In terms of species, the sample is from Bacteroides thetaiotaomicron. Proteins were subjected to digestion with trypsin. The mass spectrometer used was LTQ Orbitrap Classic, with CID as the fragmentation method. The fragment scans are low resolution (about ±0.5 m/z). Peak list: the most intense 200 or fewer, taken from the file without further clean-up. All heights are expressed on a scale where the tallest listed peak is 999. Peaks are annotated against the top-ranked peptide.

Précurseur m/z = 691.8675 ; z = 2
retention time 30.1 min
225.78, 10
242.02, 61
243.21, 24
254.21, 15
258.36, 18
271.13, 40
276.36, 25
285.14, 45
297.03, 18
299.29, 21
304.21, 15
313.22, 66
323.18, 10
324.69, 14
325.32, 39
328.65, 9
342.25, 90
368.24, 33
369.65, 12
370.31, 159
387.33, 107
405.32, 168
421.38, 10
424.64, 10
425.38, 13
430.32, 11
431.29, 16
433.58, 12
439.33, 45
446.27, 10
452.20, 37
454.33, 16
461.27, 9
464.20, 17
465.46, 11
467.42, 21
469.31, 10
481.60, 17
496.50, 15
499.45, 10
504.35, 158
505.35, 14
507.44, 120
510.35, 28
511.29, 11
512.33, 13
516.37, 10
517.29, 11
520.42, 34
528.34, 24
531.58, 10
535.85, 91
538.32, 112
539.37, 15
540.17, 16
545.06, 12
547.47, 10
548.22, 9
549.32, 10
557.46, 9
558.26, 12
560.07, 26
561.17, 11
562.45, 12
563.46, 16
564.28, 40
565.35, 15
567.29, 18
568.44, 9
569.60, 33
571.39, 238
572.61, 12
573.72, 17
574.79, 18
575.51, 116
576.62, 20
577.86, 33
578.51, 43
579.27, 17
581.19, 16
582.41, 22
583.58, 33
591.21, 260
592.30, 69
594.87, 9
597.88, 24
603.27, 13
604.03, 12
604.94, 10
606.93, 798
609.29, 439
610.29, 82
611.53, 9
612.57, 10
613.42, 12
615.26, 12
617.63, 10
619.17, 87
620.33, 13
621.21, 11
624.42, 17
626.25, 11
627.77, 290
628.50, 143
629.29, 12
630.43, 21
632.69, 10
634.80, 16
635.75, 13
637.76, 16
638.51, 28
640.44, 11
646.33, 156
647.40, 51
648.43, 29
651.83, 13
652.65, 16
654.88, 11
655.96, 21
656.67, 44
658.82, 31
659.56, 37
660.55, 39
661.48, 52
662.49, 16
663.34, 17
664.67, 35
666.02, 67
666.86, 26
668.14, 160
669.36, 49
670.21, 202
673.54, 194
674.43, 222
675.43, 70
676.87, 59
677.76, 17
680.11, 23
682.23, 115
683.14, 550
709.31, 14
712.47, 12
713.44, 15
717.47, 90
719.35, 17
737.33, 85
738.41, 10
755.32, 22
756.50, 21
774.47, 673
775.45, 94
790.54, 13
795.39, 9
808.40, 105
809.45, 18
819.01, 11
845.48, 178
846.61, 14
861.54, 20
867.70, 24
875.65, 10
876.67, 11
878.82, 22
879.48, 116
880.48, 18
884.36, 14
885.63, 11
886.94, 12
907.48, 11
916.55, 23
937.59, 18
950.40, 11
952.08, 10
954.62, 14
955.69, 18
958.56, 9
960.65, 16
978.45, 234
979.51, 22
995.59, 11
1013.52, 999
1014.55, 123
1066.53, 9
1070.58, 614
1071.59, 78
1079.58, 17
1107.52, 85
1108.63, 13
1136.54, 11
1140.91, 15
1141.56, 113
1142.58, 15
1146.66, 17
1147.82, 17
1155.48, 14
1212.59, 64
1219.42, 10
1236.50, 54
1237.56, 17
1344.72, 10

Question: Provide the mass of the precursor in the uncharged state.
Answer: Result 1381.720 Da; calc: (m/z − 1.00728) × 2.

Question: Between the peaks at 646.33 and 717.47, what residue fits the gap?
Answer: Peak-to-peak difference 71.14; matches alanine (A), residue mass 71.04.

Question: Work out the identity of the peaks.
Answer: 285.14 is a4, 313.22 is b4, 342.25 is a5, 370.31 is b5, 405.32 is y3, 439.33 is a6, 467.42 is b6, 504.35 is y4, 505.35 is y4 isotope, 507.44 is y11++, 510.35 is a7, 520.42 is b7-H2O, 535.85 is y12++, 538.32 is b7, 539.37 is b7 isotope, 571.39 is y13++, 575.51 is y5, 576.62 is y5 isotope, 606.93 is y14++, 609.29 is b8, 610.29 is b8 isotope, 646.33 is y6, 647.40 is y6 isotope, 683.14 is precursor-H2O++, 717.47 is y7, 737.33 is b10, 738.41 is b10 isotope, 774.47 is y8, 775.45 is y8 isotope, 808.40 is b11, 809.45 is b11 isotope, 845.48 is y9, 846.61 is y9 isotope, 861.54 is b12-H2O, 879.48 is b12, 880.48 is b12 isotope, 916.55 is y10, 978.45 is b13, 979.51 is b13 isotope, 1013.52 is y11, 1014.55 is y11 isotope, 1070.58 is y12, 1071.59 is y12 isotope, 1107.52 is b14, 1108.63 is b14 isotope, 1141.56 is y13, 1142.58 is y13 isotope, 1212.59 is y14

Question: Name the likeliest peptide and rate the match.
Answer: AVAAGPAAGAAAVEEK
Reliability: high
Alternatives: n/a

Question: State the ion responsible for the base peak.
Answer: That peak, m/z 1013.52, is y11: the last 11 residues (PAAGAAAVEEK), charge 1+.

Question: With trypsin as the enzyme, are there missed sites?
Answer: Missed sites: 0.